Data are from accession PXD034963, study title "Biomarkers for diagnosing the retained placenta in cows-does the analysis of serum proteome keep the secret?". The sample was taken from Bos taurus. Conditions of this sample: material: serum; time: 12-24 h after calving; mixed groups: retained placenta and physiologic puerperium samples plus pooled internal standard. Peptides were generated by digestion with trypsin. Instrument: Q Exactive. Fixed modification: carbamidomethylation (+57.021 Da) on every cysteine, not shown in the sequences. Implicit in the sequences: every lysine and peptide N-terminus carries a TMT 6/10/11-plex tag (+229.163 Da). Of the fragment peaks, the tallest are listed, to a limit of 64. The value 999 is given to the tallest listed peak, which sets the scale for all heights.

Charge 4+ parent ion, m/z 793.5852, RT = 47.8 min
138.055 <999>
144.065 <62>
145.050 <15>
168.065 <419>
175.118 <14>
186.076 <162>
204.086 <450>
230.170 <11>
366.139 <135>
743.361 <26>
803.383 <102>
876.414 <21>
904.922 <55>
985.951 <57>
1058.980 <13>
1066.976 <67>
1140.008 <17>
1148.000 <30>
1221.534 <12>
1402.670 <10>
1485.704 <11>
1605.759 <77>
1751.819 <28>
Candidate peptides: unidentified
Precursor neutral mass: 3170.312 Da